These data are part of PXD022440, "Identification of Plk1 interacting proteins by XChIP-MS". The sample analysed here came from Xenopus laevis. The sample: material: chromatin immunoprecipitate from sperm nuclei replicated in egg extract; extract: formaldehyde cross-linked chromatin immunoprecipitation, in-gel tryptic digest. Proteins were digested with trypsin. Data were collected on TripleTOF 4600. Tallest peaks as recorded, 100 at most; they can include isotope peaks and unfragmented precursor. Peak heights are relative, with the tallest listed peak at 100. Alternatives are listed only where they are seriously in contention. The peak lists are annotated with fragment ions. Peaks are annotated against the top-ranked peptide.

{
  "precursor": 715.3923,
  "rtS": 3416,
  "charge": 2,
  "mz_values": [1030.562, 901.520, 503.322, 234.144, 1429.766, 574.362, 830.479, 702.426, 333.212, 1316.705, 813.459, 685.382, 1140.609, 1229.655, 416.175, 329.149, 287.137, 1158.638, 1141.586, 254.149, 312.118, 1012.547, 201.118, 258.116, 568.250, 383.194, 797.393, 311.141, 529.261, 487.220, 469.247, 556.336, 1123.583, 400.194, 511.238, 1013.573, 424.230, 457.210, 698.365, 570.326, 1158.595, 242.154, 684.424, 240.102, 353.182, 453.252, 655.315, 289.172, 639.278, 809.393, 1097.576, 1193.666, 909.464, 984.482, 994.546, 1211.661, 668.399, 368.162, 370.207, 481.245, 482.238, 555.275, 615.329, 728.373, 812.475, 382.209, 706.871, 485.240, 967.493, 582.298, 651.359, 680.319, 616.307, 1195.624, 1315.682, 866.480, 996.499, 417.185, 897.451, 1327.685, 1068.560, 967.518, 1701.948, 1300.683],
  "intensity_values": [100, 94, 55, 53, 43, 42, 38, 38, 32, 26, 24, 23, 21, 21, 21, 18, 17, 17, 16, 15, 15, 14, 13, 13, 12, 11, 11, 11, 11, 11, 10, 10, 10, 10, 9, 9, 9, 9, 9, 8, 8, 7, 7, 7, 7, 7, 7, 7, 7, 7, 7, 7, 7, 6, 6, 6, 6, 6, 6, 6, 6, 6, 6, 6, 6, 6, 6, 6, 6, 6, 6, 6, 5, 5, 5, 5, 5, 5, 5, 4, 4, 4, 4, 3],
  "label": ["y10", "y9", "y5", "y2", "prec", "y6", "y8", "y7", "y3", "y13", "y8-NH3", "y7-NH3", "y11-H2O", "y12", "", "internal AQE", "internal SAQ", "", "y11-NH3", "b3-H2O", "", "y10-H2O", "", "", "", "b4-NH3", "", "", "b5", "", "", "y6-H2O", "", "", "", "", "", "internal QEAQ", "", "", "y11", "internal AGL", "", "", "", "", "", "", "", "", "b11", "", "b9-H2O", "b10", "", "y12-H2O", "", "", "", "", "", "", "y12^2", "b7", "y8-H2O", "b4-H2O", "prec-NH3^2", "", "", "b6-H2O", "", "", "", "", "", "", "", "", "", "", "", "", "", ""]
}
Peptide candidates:
  ISAQEAQQAGLVSK: 99%
Modifications: none
Theoretical neutral mass: 1428.7573 Da
Precursor mass error: +8.9 ppm
Bond coverage: 12 of 13
Neutral mass: 1428.770 Da
Order taken from the database: S13-K14